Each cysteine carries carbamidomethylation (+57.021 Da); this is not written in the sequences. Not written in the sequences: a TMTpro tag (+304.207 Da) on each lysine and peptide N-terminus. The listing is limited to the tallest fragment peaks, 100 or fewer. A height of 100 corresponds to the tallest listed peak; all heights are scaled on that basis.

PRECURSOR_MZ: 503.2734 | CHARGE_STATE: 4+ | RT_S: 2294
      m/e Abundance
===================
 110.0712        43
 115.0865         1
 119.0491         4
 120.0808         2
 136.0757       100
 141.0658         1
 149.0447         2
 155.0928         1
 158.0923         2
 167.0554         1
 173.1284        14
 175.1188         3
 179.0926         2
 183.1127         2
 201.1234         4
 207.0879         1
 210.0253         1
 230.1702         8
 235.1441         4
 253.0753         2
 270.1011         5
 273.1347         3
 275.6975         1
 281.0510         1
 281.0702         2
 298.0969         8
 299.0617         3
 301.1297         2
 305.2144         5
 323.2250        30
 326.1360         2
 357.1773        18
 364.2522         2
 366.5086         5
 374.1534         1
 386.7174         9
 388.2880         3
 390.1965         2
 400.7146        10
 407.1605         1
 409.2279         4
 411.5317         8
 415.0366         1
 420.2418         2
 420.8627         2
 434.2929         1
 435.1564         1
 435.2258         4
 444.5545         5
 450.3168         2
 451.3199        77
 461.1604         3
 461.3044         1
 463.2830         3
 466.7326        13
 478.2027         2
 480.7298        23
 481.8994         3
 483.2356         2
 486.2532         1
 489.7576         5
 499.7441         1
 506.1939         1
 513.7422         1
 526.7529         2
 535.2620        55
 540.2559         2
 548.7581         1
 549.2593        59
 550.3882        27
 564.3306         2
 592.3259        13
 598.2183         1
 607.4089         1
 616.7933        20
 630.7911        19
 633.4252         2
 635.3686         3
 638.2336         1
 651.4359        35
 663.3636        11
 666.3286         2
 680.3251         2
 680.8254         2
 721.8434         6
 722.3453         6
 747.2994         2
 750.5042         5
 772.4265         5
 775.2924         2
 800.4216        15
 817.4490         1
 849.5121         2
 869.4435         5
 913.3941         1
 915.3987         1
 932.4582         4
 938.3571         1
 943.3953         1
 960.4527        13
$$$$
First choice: ASEAHCHYVTVK 0.99
Modifications: only the fixed ones; Elemental formula: C76[13C]14H142N20[15N]4O25S; Calculated monoisotopic mass: 2009.0650 Da; Mass error: -0.2 ppm; Cleavages seen: 10 of 11; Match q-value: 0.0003
Peak labels: Imm-H = 110.0712, Imm-Y = 136.0757, internal-VT-CO = 173.1284, internal-VT-H2O = 183.1127, internal-VT = 201.1234, internal-HC-CO = 270.1011, internal-HY-CO = 273.1347, y2++ = 275.6975, internal-HC = 298.0969, internal-HY = 301.1297, cleaved tag = 305.2144, b7+++ = 366.5086, b5++ = 400.7146, b8+++ = 420.8627, y1-NH3 = 434.2929, internal-HCH = 435.1564, y1 = 451.3199, internal-CHY = 461.1604, b2 = 463.2830, b6++ = 480.7298, internal-AHCH = 506.1939, b7-H2O++ = 540.2559, b7++ = 549.2593, y2 = 550.3882, a3 = 564.3306, b3 = 592.3259, internal-HCHY = 598.2183, b8++ = 630.7911, y3-H2O = 633.4252, a4 = 635.3686, y3 = 651.4359, b4 = 663.3636, b9++ = 680.3251, b9++ M+1 = 680.8254, b10-H2O++ = 721.8434, b10-H2O++ M+1 = 722.3453, y4 = 750.5042, a5 = 772.4265, b5 = 800.4216, a6 = 932.4582, b6 = 960.4527

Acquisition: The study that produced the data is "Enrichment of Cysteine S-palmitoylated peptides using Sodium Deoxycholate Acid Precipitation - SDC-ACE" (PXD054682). The study's record names Acyrthosiphon pisum and Mus musculus. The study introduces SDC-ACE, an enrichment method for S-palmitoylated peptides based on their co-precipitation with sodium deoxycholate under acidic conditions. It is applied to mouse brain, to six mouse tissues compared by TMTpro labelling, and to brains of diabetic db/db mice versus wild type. Sample details: material: tissue membrane protein fraction (pooled TMT mix of six tissues); tmt channels: kidney, heart, brain, liver, brown adipose tissue, white adipose tissue (2 replicates each), tissue mixture; extract: SDC-ACE enriched de-palmitoylated peptides; method: TMTpro labelling, high pH RP fractionation, Orbitrap Exploris 480, HCD; fraction: high pH fraction 05. The digesting enzyme was trypsin. The fragmentation method was HCD.